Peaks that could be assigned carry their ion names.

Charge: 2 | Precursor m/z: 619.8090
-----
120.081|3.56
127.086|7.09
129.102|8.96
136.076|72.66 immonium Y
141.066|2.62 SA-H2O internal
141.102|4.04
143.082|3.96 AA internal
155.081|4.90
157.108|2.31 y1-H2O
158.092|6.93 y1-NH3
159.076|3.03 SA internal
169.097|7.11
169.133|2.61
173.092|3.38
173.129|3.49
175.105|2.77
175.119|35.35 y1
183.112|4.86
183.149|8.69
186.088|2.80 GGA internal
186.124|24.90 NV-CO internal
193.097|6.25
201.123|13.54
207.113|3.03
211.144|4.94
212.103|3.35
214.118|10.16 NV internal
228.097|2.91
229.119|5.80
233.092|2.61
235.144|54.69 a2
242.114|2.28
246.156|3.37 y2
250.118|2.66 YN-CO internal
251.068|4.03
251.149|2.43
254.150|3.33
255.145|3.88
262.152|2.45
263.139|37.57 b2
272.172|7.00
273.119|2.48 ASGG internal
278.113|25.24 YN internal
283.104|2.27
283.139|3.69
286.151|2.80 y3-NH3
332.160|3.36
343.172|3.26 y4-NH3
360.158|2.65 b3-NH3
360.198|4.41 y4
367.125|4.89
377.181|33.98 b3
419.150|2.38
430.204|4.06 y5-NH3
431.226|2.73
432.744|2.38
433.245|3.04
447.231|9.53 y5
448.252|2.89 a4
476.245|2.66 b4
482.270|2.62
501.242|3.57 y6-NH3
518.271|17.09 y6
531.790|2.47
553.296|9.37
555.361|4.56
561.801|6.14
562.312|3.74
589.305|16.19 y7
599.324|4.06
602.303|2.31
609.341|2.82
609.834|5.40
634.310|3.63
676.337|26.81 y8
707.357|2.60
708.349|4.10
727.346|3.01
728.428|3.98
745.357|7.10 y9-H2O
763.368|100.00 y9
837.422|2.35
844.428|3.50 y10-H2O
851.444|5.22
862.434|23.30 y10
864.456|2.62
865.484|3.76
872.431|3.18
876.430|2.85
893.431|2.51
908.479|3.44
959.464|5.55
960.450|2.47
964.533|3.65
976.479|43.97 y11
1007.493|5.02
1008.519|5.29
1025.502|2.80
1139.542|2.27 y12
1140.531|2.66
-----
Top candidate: VYNVSSAASGGAR
Confidence: 99%
Mods: none; Calculated monoisotopic mass: 1237.6051 Da; Precursor mass error: -1.3 ppm; Matched intensity: 69%; Backbone bonds with an ion: 11 of 12; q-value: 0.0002; Precursor neutral mass: 1237.603 Da

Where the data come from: The protein sample was treated with trypsin for digestion.